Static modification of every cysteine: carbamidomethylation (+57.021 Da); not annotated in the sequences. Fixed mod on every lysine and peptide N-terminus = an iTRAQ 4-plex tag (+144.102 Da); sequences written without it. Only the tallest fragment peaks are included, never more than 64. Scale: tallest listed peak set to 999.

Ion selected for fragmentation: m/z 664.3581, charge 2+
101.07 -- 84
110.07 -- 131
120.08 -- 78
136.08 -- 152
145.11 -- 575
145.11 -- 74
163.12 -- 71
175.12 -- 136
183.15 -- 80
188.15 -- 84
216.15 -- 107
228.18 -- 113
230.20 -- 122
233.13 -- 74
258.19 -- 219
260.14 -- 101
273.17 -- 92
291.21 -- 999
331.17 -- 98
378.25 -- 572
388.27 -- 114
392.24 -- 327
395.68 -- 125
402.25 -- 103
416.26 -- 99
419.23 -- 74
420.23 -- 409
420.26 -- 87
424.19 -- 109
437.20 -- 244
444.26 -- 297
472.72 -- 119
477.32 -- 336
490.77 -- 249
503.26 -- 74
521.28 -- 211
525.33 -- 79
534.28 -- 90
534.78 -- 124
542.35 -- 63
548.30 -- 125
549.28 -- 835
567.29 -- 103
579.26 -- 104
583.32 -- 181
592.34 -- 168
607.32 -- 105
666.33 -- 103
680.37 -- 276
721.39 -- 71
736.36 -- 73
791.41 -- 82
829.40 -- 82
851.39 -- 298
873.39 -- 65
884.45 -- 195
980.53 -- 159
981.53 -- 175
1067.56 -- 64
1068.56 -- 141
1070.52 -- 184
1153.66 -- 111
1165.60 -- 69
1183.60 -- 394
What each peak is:
imm. Y 136.08
tag ion 145.11
a_1+ 230.20
b_1+ 258.19
y_1+ 291.21
y_2+ 378.25
a_3+ 416.26
b_3+ 444.26
y_3+ 477.32
y_4+ 592.34
b_4+ 607.32
y_5+ 721.39
b_5+ 736.36
b_6+ 851.39
y_6+ 884.45
y_8+ 1070.52
Possible peptides:
- LGEYEDVSK: high, 90%
Modified residues: only the fixed ones; Calculated mass: 1326.6911 Da; Error: +8.0 ppm; Share of listed intensity explained: 39%; Backbone bonds with an ion: 7 of 8; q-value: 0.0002; Neutral mass: 1326.702 Da; Order not shown by the fragments: G2-E3

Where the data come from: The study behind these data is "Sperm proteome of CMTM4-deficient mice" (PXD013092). The sample is from Mus musculus. Conditions of this sample: material: sperm; itraq mix: Cmtm4 knockout and wild type. The digesting enzyme was trypsin. The instrument used was Q Exactive.